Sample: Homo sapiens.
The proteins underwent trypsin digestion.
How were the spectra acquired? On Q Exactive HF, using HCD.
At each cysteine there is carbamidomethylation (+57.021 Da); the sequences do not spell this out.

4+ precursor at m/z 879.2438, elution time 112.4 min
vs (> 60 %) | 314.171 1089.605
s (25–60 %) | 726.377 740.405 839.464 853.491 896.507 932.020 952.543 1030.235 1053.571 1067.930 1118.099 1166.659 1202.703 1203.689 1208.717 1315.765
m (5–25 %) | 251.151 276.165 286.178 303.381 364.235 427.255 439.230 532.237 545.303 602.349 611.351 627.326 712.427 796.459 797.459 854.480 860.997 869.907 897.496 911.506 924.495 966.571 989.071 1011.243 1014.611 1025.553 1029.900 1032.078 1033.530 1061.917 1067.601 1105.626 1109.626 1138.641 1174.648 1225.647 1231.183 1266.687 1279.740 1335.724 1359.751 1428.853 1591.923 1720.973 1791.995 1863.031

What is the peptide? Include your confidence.
1. AELLGFLTHALLGDSLAAEYLILHLISTVYTR | 0.99

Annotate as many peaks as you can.
1089.605,y9
314.171,b3
839.464,y7
1202.703,y10
726.377,y6
952.543,y8
1030.235,y28+++ 13C
932.020,y16++
1118.099,y20++
1166.659,b11
1067.930,y29+++ 13C
1053.571,b10
896.507,y15++
1315.765,y11
1029.900,y28+++
1174.648,y21++
897.496,b18++
251.151,int. LH
1279.740,b12
545.303,y9++
1428.853,y12
796.459,y13++
1591.923,y13
1067.601,y29+++
1266.687,y23++
1231.183,y22++
1032.078,y18++
364.235,int. ILH
1791.995,y15
276.165,y2
427.255,b4
1863.031,y16
860.997,y14++
1720.973,y14
439.230,y3
286.178,a3

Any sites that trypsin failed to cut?
Missed sites: 0.

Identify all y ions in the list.
y2, y3, y6, y7, y8, y9, y10, y11, y12, y13, y14, y15, y16, y18, y20, y21, y22, y23, y28 and y29.

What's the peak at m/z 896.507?
Assignment for m/z 896.507: y15++, i.e. the last 15 residues (AEYLILHLISTVYTR), charge 2+.